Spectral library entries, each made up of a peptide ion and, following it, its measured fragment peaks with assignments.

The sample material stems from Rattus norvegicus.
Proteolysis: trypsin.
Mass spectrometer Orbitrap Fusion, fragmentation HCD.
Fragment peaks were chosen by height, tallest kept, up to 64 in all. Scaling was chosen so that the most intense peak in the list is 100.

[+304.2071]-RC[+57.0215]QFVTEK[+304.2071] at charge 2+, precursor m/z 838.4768
[173.499, 14]
[176.159, 5]
[179.169, 5]
[230.170, 51]
[232.177, 10]
[233.180, 16]
[305.214, 38] (tag ion)
[364.251, 5]
[388.288, 9]
[392.246, 45]
[419.293, 12]
[444.289, 7]
[451.283, 9]
[451.319, 30] (y1)
[461.267, 11]
[461.315, 19] (b1)
[479.278, 59]
[550.351, 33]
[560.336, 18]
[578.346, 97]
[580.362, 8] (y2)
[593.351, 6] (a2)
[621.346, 5] (b2)
[622.324, 5]
[663.435, 9]
[681.409, 17] (y3)
[691.430, 55]
[709.440, 6]
[721.409, 5] (a3)
[732.378, 10] (b3-NH3)
[749.403, 6] (b3)
[780.477, 6] (y4)
[816.463, 5]
[817.464, 6]
[820.473, 12]
[829.470, 7] (precursor-H2O++)
[829.962, 41] (precursor-NH3++)
[868.477, 7] (a4)
[879.445, 15] (b4-NH3)
[896.472, 7] (b4)
[967.546, 9] (a5)
[978.514, 15] (b5-NH3)
[995.541, 6] (b5)
[1079.561, 5] (b6-NH3)
[1197.634, 16] (y7-H2O)
[1208.604, 6] (b7-NH3)
[1225.631, 24] (b7)
[1243.641, 37]
[1371.734, 6]
[1444.772, 7]
[1446.779, 17]
[1474.794, 5]
[1497.784, 9]
[1498.782, 19]
[1500.791, 13]
[1501.794, 18]
[1503.800, 22]
[1514.807, 27]
[1515.807, 100]
[1518.816, 81]
[1519.820, 85]
[1520.824, 98]
[1545.809, 5]
[1546.809, 6]
Assignment confidence: confident, 99%

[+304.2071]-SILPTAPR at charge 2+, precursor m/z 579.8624
[136.589, 3]
[140.082, 11]
[157.109, 3] (y1-H2O)
[158.092, 11] (y1-NH3)
[159.092, 5]
[166.114, 13]
[171.113, 3] (internal PT-CO)
[175.119, 38] (y1)
[181.097, 13] (internal PT-H2O)
[199.108, 3] (internal PT)
[212.139, 22]
[212.798, 4]
[212.804, 11]
[229.130, 3]
[230.170, 11]
[252.134, 10] (internal PTA-H2O)
[254.161, 4] (y2-H2O)
[255.145, 53] (y2-NH3)
[270.145, 6] (internal PTA)
[272.172, 23] (y2)
[305.214, 3] (tag ion)
[314.193, 5]
[316.666, 4]
[326.182, 11] (y3-NH3)
[331.194, 3]
[331.220, 7]
[343.208, 12] (y3)
[359.189, 3]
[364.251, 4] (a1)
[374.236, 5]
[383.229, 3] (internal LPTA)
[392.246, 33] (b1)
[429.220, 3]
[458.214, 3]
[477.336, 9] (a2)
[481.277, 6]
[487.320, 10] (b2-H2O)
[505.330, 51] (b2)
[524.282, 16] (y5-NH3)
[541.309, 21] (y5)
[572.294, 3]
[590.419, 8] (a3)
[618.414, 57] (b3)
[637.364, 4] (y6-NH3)
[654.394, 9] (y6)
[767.477, 7] (y7)
[798.504, 6] (b5-H2O)
[816.515, 6] (b5)
[854.509, 3]
[911.530, 4]
[929.553, 9]
[956.561, 4]
[957.567, 5]
[958.565, 8]
[982.579, 3]
[983.564, 9]
[984.569, 19]
[997.581, 9]
[998.581, 14]
[1000.590, 58]
[1001.593, 72]
[1002.592, 100]
[1028.585, 3]
[1030.589, 4]
Assignment confidence: confident, 99%

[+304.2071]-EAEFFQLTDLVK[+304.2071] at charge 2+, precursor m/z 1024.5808
[120.081, 22] (imm. F)
[173.150, 3]
[179.170, 3]
[197.128, 3]
[201.087, 2] (internal AE)
[222.157, 2]
[230.170, 21]
[232.177, 5]
[233.180, 12]
[267.149, 2] (internal FF-CO)
[276.134, 9] (internal FQ)
[295.144, 2] (internal FF)
[304.230, 2]
[305.214, 20] (tag ion)
[312.155, 2] (internal LTD-H2O)
[325.187, 3]
[330.166, 7] (internal LTD)
[348.156, 4] (internal AEF)
[388.287, 10]
[406.262, 19] (a1)
[423.202, 5] (internal FFQ)
[433.255, 2]
[434.257, 73] (b1)
[434.292, 2] (y1-NH3)
[440.214, 2]
[441.198, 4]
[450.317, 3]
[451.320, 100] (y1)
[477.299, 7] (a2)
[505.294, 36] (b2)
[550.388, 31] (y2)
[571.308, 2]
[606.342, 16] (a3)
[623.281, 2]
[633.333, 3]
[634.337, 78] (b3)
[662.469, 2]
[663.472, 35] (y3)
[721.721, 3]
[753.410, 19] (a4)
[763.394, 2] (b4-H2O)
[778.499, 12] (y4)
[781.405, 69] (b4)
[879.546, 11] (y5)
[900.479, 16] (a5)
[928.474, 32] (b5)
[945.500, 13]
[992.631, 6] (y6)
[1028.537, 8] (a6)
[1038.521, 3] (b6-H2O)
[1056.531, 41] (b6)
[1103.665, 2] (y7-NH3)
[1141.617, 3] (a7)
[1169.615, 11] (b7)
[1252.652, 2] (b8-H2O)
[1267.757, 2] (y8)
[1270.661, 3] (b8)
[1367.678, 5] (b9-H2O)
[1385.688, 22] (b9)
[1498.774, 6] (b10)
[1597.839, 3] (b11)
[1888.023, 2]
[1893.034, 3]
[1894.035, 4]
Assignment confidence: confident, 99%

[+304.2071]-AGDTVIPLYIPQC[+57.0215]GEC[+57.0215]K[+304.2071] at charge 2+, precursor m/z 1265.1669
[121.443, 18]
[138.055, 34]
[147.509, 21]
[168.065, 21]
[190.098, 22]
[190.174, 20]
[192.021, 20]
[200.103, 20]
[211.144, 25]
[230.170, 29]
[238.027, 17]
[248.194, 31]
[258.299, 20]
[262.828, 19]
[286.003, 20]
[287.746, 21]
[294.516, 20]
[305.214, 30] (tag ion)
[323.505, 20]
[346.860, 20]
[349.258, 21]
[359.950, 20]
[376.251, 50] (b1)
[382.404, 26]
[451.319, 39] (y1)
[521.822, 21]
[548.300, 100] (b3)
[548.374, 25]
[601.350, 19]
[611.351, 37] (y2)
[631.337, 30] (b4-H2O)
[631.790, 22]
[649.159, 25]
[649.347, 63] (b4)
[654.682, 25]
[701.315, 24]
[704.391, 23]
[722.816, 60]
[722.854, 40]
[730.404, 43] (b5-H2O)
[732.650, 27]
[745.030, 25]
[748.415, 75] (b5)
[797.414, 27] (y4)
[861.499, 52] (b6)
[1063.285, 24]
[1134.712, 24]
[1181.540, 38]
[1267.430, 21]
[1527.793, 24]
[1613.918, 24]
[2016.397, 24]
Assignment confidence: confident, 99%

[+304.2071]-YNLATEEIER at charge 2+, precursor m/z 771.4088
[120.081, 13]
[136.076, 24] (imm. Y)
[155.082, 9]
[158.092, 16] (y1-NH3)
[167.082, 12]
[167.093, 18]
[175.119, 85] (y1)
[213.087, 8]
[215.139, 11]
[230.170, 55]
[232.177, 9]
[233.180, 19]
[248.194, 12]
[269.124, 8]
[287.135, 9] (y2-NH3)
[301.555, 11]
[304.230, 11]
[305.214, 43] (tag ion)
[321.209, 100]
[322.241, 9]
[323.225, 13]
[348.256, 14]
[362.236, 9]
[376.251, 16]
[388.287, 14]
[392.246, 10]
[404.282, 10]
[406.262, 20]
[417.246, 27] (y3)
[420.241, 16]
[434.257, 8]
[440.282, 12] (a1)
[451.320, 64]
[468.278, 20] (b1)
[476.279, 8]
[506.297, 15]
[519.346, 26]
[522.357, 9]
[546.289, 34] (y4)
[547.315, 22]
[550.388, 13]
[582.320, 25] (b2)
[601.300, 8]
[667.410, 9] (a3)
[675.329, 11] (y5)
[678.356, 38]
[695.407, 20] (b3)
[716.426, 9]
[722.381, 11]
[730.441, 15]
[766.441, 17] (b4)
[777.426, 20]
[847.413, 12] (y7)
[906.466, 12]
[960.498, 12] (y8)
[1035.505, 9]
[1074.539, 8] (y9)
[1092.532, 12]
[1125.573, 8] (b7)
[1369.674, 11]
[1380.677, 23]
[1381.678, 42]
[1385.690, 25]
[1386.693, 30]
Assignment confidence: confident, 99%